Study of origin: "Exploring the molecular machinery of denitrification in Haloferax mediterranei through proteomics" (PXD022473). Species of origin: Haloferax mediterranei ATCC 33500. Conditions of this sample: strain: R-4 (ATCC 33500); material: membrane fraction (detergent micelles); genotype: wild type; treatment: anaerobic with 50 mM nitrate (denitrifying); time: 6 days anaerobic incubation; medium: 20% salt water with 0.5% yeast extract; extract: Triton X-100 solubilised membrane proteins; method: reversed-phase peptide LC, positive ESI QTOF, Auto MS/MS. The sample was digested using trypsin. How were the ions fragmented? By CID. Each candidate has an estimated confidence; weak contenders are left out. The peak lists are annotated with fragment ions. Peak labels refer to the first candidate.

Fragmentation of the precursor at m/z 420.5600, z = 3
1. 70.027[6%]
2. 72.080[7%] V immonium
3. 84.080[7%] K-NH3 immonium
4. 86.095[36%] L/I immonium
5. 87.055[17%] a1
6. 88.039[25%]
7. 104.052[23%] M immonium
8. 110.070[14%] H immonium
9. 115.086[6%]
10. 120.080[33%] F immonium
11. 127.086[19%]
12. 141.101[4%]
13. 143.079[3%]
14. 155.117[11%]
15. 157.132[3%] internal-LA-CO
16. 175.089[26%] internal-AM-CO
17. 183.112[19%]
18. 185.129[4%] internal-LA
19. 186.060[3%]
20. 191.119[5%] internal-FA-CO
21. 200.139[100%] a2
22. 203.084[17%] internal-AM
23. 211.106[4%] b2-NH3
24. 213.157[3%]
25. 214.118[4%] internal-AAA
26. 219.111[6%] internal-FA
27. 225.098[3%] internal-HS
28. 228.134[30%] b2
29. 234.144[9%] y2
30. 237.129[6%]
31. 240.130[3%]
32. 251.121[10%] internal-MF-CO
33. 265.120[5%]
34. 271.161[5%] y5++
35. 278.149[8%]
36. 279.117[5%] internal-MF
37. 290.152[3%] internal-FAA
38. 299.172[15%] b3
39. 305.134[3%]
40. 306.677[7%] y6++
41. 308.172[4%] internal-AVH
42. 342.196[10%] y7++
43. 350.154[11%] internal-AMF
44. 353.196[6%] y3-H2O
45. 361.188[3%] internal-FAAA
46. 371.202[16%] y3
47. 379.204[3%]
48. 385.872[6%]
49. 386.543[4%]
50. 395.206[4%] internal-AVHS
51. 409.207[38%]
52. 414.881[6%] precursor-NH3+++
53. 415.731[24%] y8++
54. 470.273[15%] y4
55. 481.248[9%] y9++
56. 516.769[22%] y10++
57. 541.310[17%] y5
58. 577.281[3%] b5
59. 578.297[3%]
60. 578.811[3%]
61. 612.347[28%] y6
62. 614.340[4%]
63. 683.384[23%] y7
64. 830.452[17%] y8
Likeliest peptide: NLAMFAAAVHSK
Assignment confidence: very strong, 99%
Mods: none | Theoretical neutral mass: 1258.6492 Da | Cleavages seen: 9 of 11 | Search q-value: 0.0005 | Taxon: Haloferax mediterranei | Residues whose order the peaks leave open: N1-L2, S11-K12